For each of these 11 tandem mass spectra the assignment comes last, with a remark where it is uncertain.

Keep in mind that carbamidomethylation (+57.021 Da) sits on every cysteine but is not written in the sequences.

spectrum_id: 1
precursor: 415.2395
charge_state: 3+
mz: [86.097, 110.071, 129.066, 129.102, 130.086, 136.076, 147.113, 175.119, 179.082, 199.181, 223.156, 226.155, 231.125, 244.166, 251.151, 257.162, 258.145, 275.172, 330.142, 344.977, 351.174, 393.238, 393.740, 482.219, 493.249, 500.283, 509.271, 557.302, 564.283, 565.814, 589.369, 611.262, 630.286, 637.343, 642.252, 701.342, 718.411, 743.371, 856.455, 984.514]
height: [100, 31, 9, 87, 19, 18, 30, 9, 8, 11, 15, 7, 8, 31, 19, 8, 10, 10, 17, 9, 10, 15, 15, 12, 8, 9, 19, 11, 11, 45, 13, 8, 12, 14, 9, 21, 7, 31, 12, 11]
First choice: IQRTEN(deam)LAGLK, leaning, 70%; alternatively IQ(deam)RTENLAGLK, doubtful, 25%
Labelled peaks for the leading candidate:
147.113: y1
565.814: y10^2+
743.371: b6
856.455: b7
984.514: b9
129.102: y1-H2O
130.086: y1-NH3
557.302: y10-NH3^2+
86.097: immonium L/I

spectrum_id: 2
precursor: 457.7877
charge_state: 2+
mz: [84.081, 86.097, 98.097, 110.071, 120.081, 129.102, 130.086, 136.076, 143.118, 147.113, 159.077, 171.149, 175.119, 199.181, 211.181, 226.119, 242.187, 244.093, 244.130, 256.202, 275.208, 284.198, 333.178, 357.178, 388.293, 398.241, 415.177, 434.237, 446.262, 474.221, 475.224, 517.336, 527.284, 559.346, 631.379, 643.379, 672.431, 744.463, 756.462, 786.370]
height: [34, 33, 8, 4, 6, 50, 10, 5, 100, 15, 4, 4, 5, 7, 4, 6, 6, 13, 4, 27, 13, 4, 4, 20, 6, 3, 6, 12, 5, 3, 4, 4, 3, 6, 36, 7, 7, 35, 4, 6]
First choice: (ac)-KIQN(deam)IKK, leaning, 75%; alternatively (ac)-KIQ(deam)NIKK, doubtful, 20%
Labelled peaks for the leading candidate:
147.113: y1
275.208: y2
388.293: y3
631.379: y5
744.463: y6
284.198: b2
527.284: b4
129.102: y1-H2O
130.086: y1-NH3
143.118: a1
256.202: a2
242.187: int(IK)
244.093: int(QN(deam))
357.178: int(IQN(deam))
84.081: immonium K-NH3
86.097: immonium L/I

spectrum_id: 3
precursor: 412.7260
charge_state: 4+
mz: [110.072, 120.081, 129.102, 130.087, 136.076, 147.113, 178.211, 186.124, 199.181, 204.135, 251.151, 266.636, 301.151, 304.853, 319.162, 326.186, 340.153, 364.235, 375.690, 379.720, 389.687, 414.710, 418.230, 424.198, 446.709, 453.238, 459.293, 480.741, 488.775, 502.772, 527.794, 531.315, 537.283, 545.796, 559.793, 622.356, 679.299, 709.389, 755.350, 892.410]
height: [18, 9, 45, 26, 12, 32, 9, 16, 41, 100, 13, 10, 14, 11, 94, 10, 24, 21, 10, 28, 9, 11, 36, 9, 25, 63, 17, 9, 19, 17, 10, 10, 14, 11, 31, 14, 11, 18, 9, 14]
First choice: unidentified

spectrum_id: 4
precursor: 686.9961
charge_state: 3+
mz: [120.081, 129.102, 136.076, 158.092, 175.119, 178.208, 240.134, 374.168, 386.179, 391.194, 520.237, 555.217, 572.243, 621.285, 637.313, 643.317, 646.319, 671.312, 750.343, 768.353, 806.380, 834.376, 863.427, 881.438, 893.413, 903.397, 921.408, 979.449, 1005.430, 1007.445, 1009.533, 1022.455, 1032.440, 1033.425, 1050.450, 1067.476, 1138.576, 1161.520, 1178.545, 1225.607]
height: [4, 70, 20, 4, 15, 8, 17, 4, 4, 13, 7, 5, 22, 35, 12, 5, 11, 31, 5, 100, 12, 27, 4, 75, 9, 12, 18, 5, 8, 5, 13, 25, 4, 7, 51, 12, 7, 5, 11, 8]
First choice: (ac)-GERGEVYSEKLFTESER via the M+1 peak, confident, 99%
Chemical formula: C88H136N24O33; Backbone bonds with an ion: 9 of 16
Labelled peaks:
175.119: y1
391.194: y3
520.237: y4
621.285: y5
768.353: y6
881.438: y7
1009.533: y8
1138.576: y9
1225.607: y10
158.092: y1-NH3
374.168: y3-NH3
750.343: y6-H2O
863.427: y7-H2O
637.313: b11-NH3^2+
120.081: immonium F
136.076: immonium Y

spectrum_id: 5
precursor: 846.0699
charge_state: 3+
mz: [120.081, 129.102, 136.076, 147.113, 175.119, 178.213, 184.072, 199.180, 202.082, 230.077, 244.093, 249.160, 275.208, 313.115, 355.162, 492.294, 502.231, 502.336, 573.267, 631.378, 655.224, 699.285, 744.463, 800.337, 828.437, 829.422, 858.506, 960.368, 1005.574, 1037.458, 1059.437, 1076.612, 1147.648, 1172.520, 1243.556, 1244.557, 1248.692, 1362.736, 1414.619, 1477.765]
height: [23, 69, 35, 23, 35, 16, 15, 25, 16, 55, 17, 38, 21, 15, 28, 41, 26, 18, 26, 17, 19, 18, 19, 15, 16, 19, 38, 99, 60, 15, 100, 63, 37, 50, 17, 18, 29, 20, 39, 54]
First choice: NDGNNENSTLN(deam)NTAAFNLENIKK, leaning, 70%; alternatively NDGNNENSTLNN(deam)TAAFNLENIKK, doubtful, 10%; alternatively NDGN(deam)NENSTLNNTAAFNLENIKK, doubtful, 5%; alternatively NDGNN(deam)ENSTLNNTAAFNLENIKK, doubtful, 5%
Labelled peaks for the leading candidate:
147.113: y1
275.208: y2
502.336: y4
631.378: y5
744.463: y6
858.506: y7
1005.574: y8
1076.612: y9
1147.648: y10
1248.692: y11
1362.736: y12
1477.765: y13
230.077: b2
1059.437: b10
129.102: y1-H2O
202.082: a2
244.093: int(NE)
120.081: immonium F

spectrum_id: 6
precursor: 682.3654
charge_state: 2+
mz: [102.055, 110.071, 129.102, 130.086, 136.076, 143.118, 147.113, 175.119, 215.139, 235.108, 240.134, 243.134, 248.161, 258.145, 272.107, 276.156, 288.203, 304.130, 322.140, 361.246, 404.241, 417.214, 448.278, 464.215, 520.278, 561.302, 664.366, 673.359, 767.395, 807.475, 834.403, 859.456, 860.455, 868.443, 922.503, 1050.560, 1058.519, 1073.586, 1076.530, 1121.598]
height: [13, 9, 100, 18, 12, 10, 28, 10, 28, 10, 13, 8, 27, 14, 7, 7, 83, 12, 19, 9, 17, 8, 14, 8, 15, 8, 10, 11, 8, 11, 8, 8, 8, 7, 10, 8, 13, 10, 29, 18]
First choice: not identified

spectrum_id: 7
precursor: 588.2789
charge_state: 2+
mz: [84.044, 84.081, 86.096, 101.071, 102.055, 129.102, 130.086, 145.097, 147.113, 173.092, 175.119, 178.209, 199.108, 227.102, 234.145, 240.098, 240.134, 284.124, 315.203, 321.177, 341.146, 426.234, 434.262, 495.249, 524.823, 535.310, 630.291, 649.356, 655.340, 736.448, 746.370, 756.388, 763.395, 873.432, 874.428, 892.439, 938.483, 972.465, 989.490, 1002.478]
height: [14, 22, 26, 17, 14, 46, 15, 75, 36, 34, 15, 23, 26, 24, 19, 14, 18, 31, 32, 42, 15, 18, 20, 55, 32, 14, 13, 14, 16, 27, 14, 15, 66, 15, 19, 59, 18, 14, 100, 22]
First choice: PEGVLN(deam)EDSSK, leaning, 70%; alternatively PEGVLNEDSSK via the M+1 peak, doubtful, 20%
Labelled peaks for the leading candidate:
147.113: y1
234.145: y2
321.177: y3
227.102: b2
284.124: b3
129.102: y1-H2O
130.086: y1-NH3
199.108: a2
84.044: immonium E-H2O
84.081: immonium K-NH3
86.096: immonium L/I
102.055: immonium E

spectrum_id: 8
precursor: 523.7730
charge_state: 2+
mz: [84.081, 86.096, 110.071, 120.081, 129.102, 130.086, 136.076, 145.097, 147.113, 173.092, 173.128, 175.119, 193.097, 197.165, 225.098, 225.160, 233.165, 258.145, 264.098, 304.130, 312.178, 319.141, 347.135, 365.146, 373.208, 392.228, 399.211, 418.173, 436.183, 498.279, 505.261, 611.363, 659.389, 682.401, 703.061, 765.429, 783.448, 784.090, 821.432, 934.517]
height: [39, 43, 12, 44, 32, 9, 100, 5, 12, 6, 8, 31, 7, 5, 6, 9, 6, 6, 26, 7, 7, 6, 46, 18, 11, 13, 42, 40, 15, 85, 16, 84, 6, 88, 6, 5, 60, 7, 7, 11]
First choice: (ac)-GYTAIVSHR via the M+1 peak, fairly confident, 90%
Chemical formula: C46H72N14O14; Backbone bonds with an ion: 7 of 8
Labelled peaks:
175.119: y1
312.178: y2
399.211: y3
498.279: y4
611.363: y5
682.401: y6
783.448: y7
392.228: y7^2+
145.097: int(TA-CO)
173.092: int(TA)
225.098: int(SH)
86.096: immonium L/I
110.071: immonium H
136.076: immonium Y

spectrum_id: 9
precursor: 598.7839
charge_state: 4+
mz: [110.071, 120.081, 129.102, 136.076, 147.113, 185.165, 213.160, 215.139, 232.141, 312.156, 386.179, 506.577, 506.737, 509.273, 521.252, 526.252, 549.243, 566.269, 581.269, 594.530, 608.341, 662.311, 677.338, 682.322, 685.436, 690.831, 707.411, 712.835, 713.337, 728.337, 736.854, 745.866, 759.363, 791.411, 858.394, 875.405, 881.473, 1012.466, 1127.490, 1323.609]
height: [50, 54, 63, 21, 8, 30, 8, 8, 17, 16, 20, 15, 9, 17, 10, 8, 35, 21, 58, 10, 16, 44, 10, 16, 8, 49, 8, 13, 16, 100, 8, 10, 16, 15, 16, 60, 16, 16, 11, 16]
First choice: unassigned

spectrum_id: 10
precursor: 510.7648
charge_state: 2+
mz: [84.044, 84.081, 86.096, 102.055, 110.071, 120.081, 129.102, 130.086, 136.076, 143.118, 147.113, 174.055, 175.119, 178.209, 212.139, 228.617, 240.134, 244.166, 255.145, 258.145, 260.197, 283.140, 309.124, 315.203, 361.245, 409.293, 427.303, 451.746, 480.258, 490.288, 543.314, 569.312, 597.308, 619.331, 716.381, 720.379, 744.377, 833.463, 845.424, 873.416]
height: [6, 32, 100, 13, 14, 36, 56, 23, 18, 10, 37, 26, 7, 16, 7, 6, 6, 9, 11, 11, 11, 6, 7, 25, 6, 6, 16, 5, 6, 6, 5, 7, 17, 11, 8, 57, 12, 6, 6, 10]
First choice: (ac)-GSITEETLK via the M+1 peak, confident, 99%
Chemical formula: C43H74N10O18; Backbone bonds with an ion: 7 of 8
Labelled peaks:
147.113: y1
260.197: y2
361.245: y3
490.288: y4
619.331: y5
720.379: y6
833.463: y7
873.416: b8
129.102: y1-H2O
130.086: y1-NH3
451.746: y8-H2O^2+
845.424: a8
84.044: immonium E-H2O
84.081: immonium K-NH3
86.096: immonium L/I
102.055: immonium E

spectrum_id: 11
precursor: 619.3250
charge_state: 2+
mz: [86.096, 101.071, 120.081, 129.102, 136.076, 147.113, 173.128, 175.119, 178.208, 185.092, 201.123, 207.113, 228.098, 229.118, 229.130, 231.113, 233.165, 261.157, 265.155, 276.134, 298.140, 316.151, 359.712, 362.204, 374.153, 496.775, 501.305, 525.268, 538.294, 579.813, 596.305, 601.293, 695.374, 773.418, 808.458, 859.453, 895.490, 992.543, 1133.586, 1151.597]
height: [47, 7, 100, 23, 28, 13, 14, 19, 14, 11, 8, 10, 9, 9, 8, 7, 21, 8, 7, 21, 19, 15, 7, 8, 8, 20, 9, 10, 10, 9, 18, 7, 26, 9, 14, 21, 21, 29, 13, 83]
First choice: (ac)-TTPSIVAYTNK via the M+1 peak, fairly confident, 90%
Chemical formula: C55H89N13O19; Backbone bonds with an ion: 9 of 10
Labelled peaks:
147.113: y1
261.157: y2
362.204: y3
525.268: y4
596.305: y5
695.374: y6
808.458: y7
895.490: y8
992.543: y9
496.775: y9^2+
129.102: y1-H2O
538.294: y10-H2O^2+
86.096: immonium L/I
136.076: immonium Y

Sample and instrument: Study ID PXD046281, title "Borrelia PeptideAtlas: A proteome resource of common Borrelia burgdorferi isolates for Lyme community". Organism of origin: Borreliella burgdorferi.